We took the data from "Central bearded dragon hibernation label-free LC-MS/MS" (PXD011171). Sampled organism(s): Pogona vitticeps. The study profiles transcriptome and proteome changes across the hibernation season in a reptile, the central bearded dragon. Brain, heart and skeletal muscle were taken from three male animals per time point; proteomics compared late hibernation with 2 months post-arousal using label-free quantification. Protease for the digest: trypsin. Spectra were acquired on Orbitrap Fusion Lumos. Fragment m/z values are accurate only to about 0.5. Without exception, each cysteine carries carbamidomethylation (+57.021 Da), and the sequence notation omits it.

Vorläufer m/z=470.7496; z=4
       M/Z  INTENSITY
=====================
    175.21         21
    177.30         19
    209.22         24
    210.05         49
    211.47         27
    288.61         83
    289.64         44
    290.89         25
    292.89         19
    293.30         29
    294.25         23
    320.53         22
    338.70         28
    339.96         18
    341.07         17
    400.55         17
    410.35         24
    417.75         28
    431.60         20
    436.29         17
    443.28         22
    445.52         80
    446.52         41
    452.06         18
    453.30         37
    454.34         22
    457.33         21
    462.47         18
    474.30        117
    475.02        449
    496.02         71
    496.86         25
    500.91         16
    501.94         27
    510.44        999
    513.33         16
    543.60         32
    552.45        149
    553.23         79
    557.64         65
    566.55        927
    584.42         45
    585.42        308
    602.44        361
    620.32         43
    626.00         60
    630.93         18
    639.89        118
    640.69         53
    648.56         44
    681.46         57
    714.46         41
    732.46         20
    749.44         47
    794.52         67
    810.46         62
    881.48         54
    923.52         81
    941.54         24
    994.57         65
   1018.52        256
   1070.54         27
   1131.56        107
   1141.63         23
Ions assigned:
  175.21 y1
  474.30 y4
  602.44 y5
  749.44 y6
  445.52 b8^2
  1018.52 b9
  1131.56 b10
  566.55 b10^2
  639.89 b11^2
  457.33 y4-17
  584.42 y5-18
  585.42 y5-17
  714.46 y12-18^2
  552.45 y14-17^3 or y14-18^3
Putative peptide: HAEPNRLAELFQGELR (prob. 99%)
PTMs: none
Elemental formula: C82H130N26O25
Theoretical neutral mass: 1878.9700 Da
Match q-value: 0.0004
From protein: Alpha-internexin (INA, A0A6J0TDK1)
Observed mass: 1878.969 Da
Order taken from the database: H1-A8, G13-L15